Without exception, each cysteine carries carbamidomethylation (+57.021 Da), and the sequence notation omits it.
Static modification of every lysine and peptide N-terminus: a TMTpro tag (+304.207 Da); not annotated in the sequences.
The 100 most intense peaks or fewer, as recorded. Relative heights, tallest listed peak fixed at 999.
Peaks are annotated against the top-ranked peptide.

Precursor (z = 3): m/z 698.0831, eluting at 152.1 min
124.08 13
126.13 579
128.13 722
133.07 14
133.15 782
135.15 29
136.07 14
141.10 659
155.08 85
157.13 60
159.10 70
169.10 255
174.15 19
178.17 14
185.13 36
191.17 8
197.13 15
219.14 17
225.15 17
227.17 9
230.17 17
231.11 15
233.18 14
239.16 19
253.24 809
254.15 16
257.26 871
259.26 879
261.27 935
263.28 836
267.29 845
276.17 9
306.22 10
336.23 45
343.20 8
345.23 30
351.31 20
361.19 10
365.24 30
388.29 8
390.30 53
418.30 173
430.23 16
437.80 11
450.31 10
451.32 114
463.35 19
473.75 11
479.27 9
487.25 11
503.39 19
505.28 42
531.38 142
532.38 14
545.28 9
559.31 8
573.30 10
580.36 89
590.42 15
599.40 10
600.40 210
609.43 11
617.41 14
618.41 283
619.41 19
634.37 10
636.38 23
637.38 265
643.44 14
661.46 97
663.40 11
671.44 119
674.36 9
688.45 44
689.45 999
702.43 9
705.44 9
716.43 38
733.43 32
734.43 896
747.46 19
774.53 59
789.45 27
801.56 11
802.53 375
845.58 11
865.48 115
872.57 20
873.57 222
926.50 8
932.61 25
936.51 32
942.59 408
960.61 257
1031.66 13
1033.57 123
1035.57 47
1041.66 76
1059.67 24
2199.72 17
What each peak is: 451.32: y1 +K; 580.36: y2 +E; 637.38: y3 +G; 734.43: y4 +P; 865.48: y5 +M; 936.51: y6 +A; 1033.57: y7 +P; 418.30: b1 +L; 531.38: b2 +I; 618.41: b3 +S; 689.45: b4 +A; 802.53: b5 +L; 873.57: b6 +A; 960.61: b7 +S; 1059.67: b8 +V; 716.43: y4-18; 600.40: b3-18; 671.44: b4-18; 942.59: b7-18; 1041.66: b8-18; 390.30: a1; 503.39: a2; 590.42: a3; 661.46: a4; 774.53: a5; 932.61: a7; 141.10: internal PA-28; 155.08: internal PG; 157.13: internal AL-28; 169.10: internal PA; 185.13: internal AL; 197.13: internal VP; 343.20: internal SALA; 126.13: reporter ion; 128.13: reporter ion; 133.15: reporter ion; 135.15: reporter ion; 532.38: b2 isotope; 619.41: b3 isotope
Rank 1: LISALASVPAMPGEK, probability 0.99
Modified residues: only the fixed ones; Chemical formula: C82[13C]14H164N18[15N]4O26S; Calculated mass: 2091.2259 Da; Mass error: +0.8 ppm; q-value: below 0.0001; Observed mass: 2091.227 Da; Order not shown by the fragments: none

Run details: Taxonomy: Cricetulus griseus. Sample conditions: run type: fraction series; strain: CHO-K1 GS; material: cells; extract: tryptic peptides, high pH reversed-phase fraction; fraction: fraction 4. The digestion used trypsin. Instrument: timsTOF Pro.